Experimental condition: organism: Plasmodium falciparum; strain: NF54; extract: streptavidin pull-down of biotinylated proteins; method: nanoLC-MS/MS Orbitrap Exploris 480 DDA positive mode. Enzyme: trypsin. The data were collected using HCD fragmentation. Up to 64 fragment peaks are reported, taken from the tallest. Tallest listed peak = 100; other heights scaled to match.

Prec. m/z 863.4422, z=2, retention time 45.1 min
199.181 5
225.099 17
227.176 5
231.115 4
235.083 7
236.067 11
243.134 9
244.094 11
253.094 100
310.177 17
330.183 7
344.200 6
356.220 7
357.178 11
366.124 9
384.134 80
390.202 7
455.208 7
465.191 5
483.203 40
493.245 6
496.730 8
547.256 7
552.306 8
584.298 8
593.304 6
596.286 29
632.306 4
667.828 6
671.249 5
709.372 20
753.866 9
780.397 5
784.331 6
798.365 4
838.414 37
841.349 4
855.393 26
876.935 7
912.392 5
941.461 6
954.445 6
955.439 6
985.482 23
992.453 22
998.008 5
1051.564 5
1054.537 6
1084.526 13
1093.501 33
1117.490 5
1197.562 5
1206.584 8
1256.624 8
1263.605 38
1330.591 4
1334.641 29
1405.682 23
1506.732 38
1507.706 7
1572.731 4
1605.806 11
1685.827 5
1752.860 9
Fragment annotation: 244.094 is b2, 357.178 is b3, 780.397 is y7, 1256.624 is y11
Interpretation: NELITDFLSGNIFDK
Certainty: 90%
Could also be: none
PTMs: none
Chemical formula: C78H120N18O26
Calculated mass: 1724.8621 Da
Precursor mass error: +4.5 ppm
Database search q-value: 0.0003
Measured neutral mass: 1724.870 Da
Residues the ladder does not order: N1-E2, T5-L8, S9-K15
Another precursor seems to contribute: DHMVLLEFVTAAGITHGMDELYK/3 at m/z 864.10, with 253.094 is b2, 310.177 is y2, 384.134 is b3, 483.203 is b4, 552.306 is y4, 596.286 is b5, 709.372 is b6, 798.365 is y6, 838.414 is b7, 855.393 is y7, 985.482 is b8, 992.453 is y8, 1093.501 is y9, 1206.584 is y10, 1263.605 is y11, 1334.641 is y12, 1405.682 is y13, 1506.732 is y14, 1752.860 is y16